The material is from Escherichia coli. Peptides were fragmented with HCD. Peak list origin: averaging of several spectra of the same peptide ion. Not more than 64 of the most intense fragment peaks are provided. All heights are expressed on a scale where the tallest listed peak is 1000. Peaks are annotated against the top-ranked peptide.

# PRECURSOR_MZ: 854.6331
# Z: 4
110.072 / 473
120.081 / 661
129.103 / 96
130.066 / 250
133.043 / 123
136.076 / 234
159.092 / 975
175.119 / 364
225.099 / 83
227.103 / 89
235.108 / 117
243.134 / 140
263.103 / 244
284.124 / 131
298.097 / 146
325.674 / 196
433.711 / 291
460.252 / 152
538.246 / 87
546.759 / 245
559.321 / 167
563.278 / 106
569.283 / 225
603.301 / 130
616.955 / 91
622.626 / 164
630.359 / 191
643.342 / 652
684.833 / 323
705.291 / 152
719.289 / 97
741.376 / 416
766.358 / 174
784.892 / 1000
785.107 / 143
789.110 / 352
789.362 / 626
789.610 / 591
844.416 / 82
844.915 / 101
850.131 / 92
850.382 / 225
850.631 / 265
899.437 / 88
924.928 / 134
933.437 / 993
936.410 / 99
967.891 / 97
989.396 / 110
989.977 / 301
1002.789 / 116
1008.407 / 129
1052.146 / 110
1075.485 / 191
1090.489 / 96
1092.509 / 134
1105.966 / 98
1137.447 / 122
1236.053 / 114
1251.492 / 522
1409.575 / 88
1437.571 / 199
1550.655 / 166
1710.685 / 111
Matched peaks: 110.07 = imm. H; 120.08 = imm. F; 133.04 = imm. C(cam); 136.08 = imm. Y; 159.09 = imm. W; 175.12 = y1; 225.10 = int. HS; 227.10 = int. PE; 235.11 = a2; 263.10 = b2; 298.10 = int. C[Carbamidomethyl]H; 325.67 = y5^2+; 433.71 = y7^2+; 538.25 = y9-17^2+; 546.76 = y9^2+; 569.28 = y14^3+; 603.30 = y10^2+; 622.63 = y15^3+; 684.83 = y11^2+; 719.29 = b11^2+; 741.38 = y12^2+; 784.89 = y13^2+; 789.11 = y25^4+; 789.36 = y25^4+ M+1; 789.61 = y25^4+ M+2; 844.42 = y14-18^2+; 844.92 = y14-17^2+; 850.13 = precursor-18^4+; 850.38 = precursor-17^4+; 850.63 = precursor-17^4+ M+1; 924.93 = y15-17^2+; 933.44 = y15^2+; 967.89 = b15^2+; 989.98 = y16^2+; 1002.79 = y24^3+; 1008.41 = b8; 1075.49 = y9-17; 1092.51 = y9; 1105.97 = b17^2+; 1137.45 = b9; 1251.49 = b10; 1409.58 = a11; 1437.57 = b11; 1550.66 = b12; 1710.69 = b13
Leading candidate: FDFPDRDDENWLC[Carbamidomethyl]HSLYLPESESMTRR
Assignment confidence: 99%
Molecular formula: C148H215N41O49S2
Explained intensity: 80%
Taxon: Escherichia coli
Order taken from the database: F1-D2, P4-D8, P19-E20, S21-E22, S23-R26